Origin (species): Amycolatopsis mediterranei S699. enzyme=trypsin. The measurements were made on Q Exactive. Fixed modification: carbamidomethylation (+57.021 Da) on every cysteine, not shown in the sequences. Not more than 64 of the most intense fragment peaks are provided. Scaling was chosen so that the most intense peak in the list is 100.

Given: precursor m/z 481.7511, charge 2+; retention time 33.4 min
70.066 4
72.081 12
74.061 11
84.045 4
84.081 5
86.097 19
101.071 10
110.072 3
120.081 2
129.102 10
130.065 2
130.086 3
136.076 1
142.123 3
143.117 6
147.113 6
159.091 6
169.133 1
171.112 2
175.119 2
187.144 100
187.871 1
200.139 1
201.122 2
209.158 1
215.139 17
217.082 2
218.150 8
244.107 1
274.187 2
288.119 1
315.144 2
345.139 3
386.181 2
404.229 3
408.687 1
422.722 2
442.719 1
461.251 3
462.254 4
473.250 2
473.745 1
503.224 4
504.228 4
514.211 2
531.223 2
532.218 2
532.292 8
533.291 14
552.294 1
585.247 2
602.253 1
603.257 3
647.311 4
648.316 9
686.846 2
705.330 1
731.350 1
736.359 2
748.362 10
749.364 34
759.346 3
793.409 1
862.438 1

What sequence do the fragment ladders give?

Precursor record: m/z 481.7511 | charge 2+ | neutral mass 961.488 Da.

y series from the C-terminal end, starting value H2O + H+ (19.018):
y1 147.113: +128.095 = K
y2 218.150: +71.037 = A
y3 404.229: +186.079 = W
y4 461.251: +57.022 = G
y5 532.292: +71.041 = A
y6 647.311: +115.019 = D
y7 748.362: +101.051 = T
Step from the final y ion to the whole peptide (MH+): 214.13 = tentatively L/I + T, order unknown

From these steps alone: [214.13 Da]TDAGWAK.

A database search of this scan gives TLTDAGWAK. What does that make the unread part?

TL weighs 214.132, for the gap of 214.13.
The whole peptide comes to 961.487 Da, against 961.488 measured.

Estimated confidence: almost certain
Identified fragments:
  74.061 a1
  84.081 Imm-K-17
  86.097 Imm-L/I
  129.102 y1-18
  130.086 y1-17
  147.113 y1
  159.091 Imm-W
  187.144 a2
  200.139 y2-18
  201.122 y2-17
  215.139 b2
  217.082 int TD
  218.150 y2
  244.107 int GW
  288.119 int TDA
  315.144 int AGW
  345.139 int TDAG
  386.181 int AGWA
  404.229 y3
  461.251 y4
  532.292 y5
  647.311 y6
  748.362 y7